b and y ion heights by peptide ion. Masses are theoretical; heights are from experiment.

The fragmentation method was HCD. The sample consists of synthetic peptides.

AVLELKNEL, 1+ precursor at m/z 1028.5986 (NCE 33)
171.113 38 b2
284.197 69 b3
413.239 100 b4
503.282 46 y4
526.324 10 b5
616.366 13 y5
768.461 20 b7
897.504 14 b8

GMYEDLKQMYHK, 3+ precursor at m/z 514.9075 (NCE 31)
147.113 8 y1
189.069 13 b2
417.718 6 y6^2
447.235 6 y3
474.260 13 y7^2
531.774 16 y8^2
578.276 9 y4
596.295 27 y9^2
677.827 100 y10^2
706.334 13 y5
743.347 2 y11^2
834.429 12 y6
947.513 5 y7
1062.540 9 y8
1191.583 2 y9

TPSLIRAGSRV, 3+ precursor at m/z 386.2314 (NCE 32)
118.086 5 y1
199.108 3 b2
323.193 2 y6^2
379.735 8 y7^2
418.241 3 y4
436.277 20 y8^2
479.793 100 y9^2
489.278 8 y5
528.320 30 y10^2

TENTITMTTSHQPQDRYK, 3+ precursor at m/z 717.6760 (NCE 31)
147.113 1 y1
231.098 42 b2
345.140 9 b3
403.711 1 y6^2
446.188 13 b4
466.277 9 y3
536.270 2 y8^2
559.272 3 b5
579.786 3 y9^2
581.304 1 y4
609.277 1 b11^2
630.310 5 y10^2
680.834 14 y11^2
746.354 19 y12^2
796.878 100 y13^2
806.416 37 y6
853.420 37 y14^2
903.944 25 y15^2
934.474 10 y7
960.965 63 y16^2
1025.487 3 y17^2
1071.533 5 y8
1158.565 4 y9
1259.613 1 y10
1360.660 4 y11

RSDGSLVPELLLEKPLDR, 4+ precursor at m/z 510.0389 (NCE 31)
175.119 10 y1
244.140 1 b2
250.645 4 y4^2
290.146 1 y2
308.656 1 b6^2
314.692 1 y5^2
358.190 1 b7^2
359.167 4 b3
379.214 1 y6^2
403.230 2 y3
416.189 1 b4
435.756 4 y7^2
441.594 33 y11^3
474.617 1 y12^3
492.298 5 y8^2
500.283 24 y4
503.221 25 b5
548.840 16 y9^2
613.361 9 y10^2
616.305 99 b6
628.378 12 y5
661.888 100 y11^2
705.385 1 b13^2
711.422 3 y12^2
715.373 19 b7
757.420 14 y6
870.504 16 y7
983.588 7 y8
1096.672 5 y9
1225.715 1 y10

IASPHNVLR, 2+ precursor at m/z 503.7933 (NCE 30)
175.119 34 y1
185.128 42 b2
272.160 10 b3
288.203 8 y2
319.690 81 y5^2
368.217 100 y6^2
387.271 3 y3
411.733 53 y7^2
447.251 32 y8^2
501.314 35 y4
638.373 24 y5
735.426 70 y6
822.458 46 y7
893.495 30 y8

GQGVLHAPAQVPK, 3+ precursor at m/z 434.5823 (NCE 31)
147.113 12 y1
186.087 35 b2
243.109 3 b3
244.166 100 y2
320.195 21 y6^2
343.234 10 y3
355.713 2 y7^2
416.227 1 b9^2
424.243 37 y8^2
455.261 1 b5
471.293 5 y4
480.785 15 y9^2
530.319 2 y10^2
542.330 8 y5
558.830 34 y11^2
592.320 1 b6
639.382 61 y6
710.420 34 y7
847.478 12 y8
960.562 1 y9

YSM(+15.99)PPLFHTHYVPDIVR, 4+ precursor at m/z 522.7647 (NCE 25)
175.119 2 y1
194.139 1 y3^2
251.103 9 b2
274.187 3 y2
300.179 100 y5^2
349.713 2 y6^2
387.271 10 y3
398.138 7 b3
409.859 2 b10^3
412.888 1 y10^3
431.245 1 y7^2
461.910 1 y11^3
464.213 18 b11^3
495.191 1 b4
495.231 1 b8^2
497.236 18 b12^3
499.605 1 y12^3
499.775 1 y8^2
502.298 10 y4
531.956 3 y13^3
545.755 1 b9^2
550.298 2 y9^2
564.307 38 y14^3
567.929 1 b14^3
592.244 1 b5
599.351 97 y5
613.319 13 y15^3
614.284 28 b10^2
618.828 3 y10^2
642.329 5 y16^3
692.362 3 y11^2
695.816 28 b11^2
698.420 2 y6
705.328 1 b6
745.350 11 b12^2
748.904 1 y12^2
797.430 4 y13^2
845.957 12 y14^2
851.390 1 b14^2
852.396 1 b7
861.483 1 y7
989.455 1 b8
998.542 1 y8
1090.503 1 b9
1099.589 1 y9
1227.562 1 b10

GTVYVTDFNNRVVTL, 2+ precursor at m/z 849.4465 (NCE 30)
132.102 4 y1
159.076 5 b2
233.150 39 y2
258.145 25 b3
332.218 3 y3
421.208 32 b4
520.277 10 b5
587.388 5 y5
621.324 4 b6
634.307 6 b11^2
683.841 3 b12^2
701.430 7 y6
736.351 2 b7
815.473 15 y7
962.542 33 y8
1077.569 31 y9
1178.616 100 y10
1267.607 6 b11
1277.685 42 y11
1366.675 8 b12
1440.748 19 y12
1465.743 12 b13
1539.817 1 y13